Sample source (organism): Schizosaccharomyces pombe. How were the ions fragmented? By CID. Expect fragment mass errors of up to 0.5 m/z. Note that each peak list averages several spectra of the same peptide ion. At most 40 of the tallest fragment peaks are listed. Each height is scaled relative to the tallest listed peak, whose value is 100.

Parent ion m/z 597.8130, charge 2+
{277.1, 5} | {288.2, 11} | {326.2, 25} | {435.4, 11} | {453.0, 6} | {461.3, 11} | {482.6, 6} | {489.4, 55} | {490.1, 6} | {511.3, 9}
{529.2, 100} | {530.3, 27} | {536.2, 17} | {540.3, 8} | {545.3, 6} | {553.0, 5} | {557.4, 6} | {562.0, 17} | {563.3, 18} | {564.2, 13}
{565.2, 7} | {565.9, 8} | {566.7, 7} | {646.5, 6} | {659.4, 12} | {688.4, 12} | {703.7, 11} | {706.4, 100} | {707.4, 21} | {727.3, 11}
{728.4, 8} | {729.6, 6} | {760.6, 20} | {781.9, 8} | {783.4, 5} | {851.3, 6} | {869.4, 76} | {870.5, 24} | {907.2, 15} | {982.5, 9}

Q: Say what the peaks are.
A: {"288.2": "y2 +LR", "536.2": "y4 +TM[Oxidation]", "706.4": "y6 +LG", "869.4": "y7 +Y", "982.5": "y8 +I", "540.3": "y9++ +P", "326.2": "b3 +DPI", "489.4": "b4 +Y", "659.4": "b6 +LG", "760.6": "b7 +T", "907.2": "b8 +M[Oxidation]", "688.4": "y6-H2O", "461.3": "a4", "435.4": "y3 or y7++", "707.4": "y6 iso1", "870.5": "y7 iso1"}

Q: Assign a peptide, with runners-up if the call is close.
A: DPIYLGTM[Oxidation]LR, 0.99